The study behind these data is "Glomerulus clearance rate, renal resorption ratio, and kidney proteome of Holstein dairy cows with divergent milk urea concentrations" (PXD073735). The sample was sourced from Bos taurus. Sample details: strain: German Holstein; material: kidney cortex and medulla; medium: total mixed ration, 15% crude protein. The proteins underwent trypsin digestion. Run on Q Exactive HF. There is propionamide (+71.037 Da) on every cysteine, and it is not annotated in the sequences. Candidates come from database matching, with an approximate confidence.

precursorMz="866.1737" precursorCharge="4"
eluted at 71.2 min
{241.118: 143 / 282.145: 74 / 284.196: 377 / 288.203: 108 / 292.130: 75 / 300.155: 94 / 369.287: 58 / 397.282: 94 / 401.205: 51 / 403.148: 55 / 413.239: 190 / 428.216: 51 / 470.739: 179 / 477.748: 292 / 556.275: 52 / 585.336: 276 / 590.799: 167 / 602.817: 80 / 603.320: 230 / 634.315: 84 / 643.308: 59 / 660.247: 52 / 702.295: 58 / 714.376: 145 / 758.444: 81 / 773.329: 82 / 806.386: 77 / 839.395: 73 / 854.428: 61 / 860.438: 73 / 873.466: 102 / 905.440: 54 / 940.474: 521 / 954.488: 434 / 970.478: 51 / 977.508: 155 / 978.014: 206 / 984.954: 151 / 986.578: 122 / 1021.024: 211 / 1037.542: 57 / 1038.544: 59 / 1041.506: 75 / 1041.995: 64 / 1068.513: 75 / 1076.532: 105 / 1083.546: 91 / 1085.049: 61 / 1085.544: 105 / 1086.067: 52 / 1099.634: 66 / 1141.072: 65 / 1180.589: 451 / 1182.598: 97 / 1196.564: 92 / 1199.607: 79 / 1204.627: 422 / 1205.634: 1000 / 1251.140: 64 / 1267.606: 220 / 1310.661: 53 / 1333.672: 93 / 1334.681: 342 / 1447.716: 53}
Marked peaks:
ion	m/z
y2 +LR	288.20
y5 +PAE	585.34
y6 +E	714.38
y8 +PE(me)	954.49
y8^2+	477.75
y9 +E	1083.55
y10 +P	1180.59
y10^2+	590.80
y11 +S	1267.61
y11^2+	634.32
b4	401.21
b7 +DAD	702.30
b8 +A	773.33
b17^2+	839.40
b19^2+ +YQ	984.95
b20^2+ +L	1041.51
int. SAED	403.15
Sequence: ISAEDADAPSSPNSHVVYQLLSPEPE(me)EPAELR, probability 20%; alternatively ISAEDADAPSSPNSHVVYQLLSPE(me)PEEPAELR, probability 20%